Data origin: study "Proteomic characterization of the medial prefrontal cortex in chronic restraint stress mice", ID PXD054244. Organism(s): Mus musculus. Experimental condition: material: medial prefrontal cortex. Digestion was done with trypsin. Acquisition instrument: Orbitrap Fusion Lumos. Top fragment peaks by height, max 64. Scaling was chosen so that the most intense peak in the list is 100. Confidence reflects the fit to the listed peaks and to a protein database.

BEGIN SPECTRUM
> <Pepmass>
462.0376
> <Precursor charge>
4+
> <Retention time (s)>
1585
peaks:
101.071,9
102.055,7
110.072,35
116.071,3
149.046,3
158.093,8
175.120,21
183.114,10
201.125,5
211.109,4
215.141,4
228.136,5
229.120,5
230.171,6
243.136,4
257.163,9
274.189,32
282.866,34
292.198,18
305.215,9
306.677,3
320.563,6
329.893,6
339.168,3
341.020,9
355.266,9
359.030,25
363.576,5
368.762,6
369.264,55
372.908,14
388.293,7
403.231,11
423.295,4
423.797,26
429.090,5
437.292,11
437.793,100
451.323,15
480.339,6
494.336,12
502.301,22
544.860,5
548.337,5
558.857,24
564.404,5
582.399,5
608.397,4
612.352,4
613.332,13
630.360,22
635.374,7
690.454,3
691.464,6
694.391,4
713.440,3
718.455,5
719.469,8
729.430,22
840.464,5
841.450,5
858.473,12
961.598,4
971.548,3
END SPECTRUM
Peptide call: [TMTpro]-K[TMTpro]HLEVQVEVR 99%
PTMs: a TMTpro tag on the N-terminus and a TMTpro tag on K1
Molecular formula: C70[13C]14H143N19[15N]4O22
Monoisotopic mass: 1844.1129 Da
Precursor error: +4.5 ppm
Cleavages seen: 9 of 9
Taxon: Mus musculus
Labelled peaks: 175.12 y1; 274.19 y2; 403.23 y3; 502.30 y4; 630.36 y5; 729.43 y6; 858.47 y7; 971.55 y8; 369.26 b1^2; 437.79 b2^2; 292.20 b2^3; 494.34 b3^2; 329.89 b3^3; 558.86 b4^2; 372.91 b4^3; 608.40 b5^2; 158.09 y1-17; 257.16 y2-17; 612.35 y5-18; 613.33 y5-17; 306.68 y5-18^2; 840.46 y7-18; 841.45 y7-17; 713.44 b7-17^2; 201.13 int. EV-28; 211.11 int. EV-18; 215.14 int. LE-28; 228.14 int. VQ; 229.12 int. EV; 243.14 int. LE; 101.07 imm(Q); 102.06 imm(E); 110.07 imm(H); 305.22 intact tag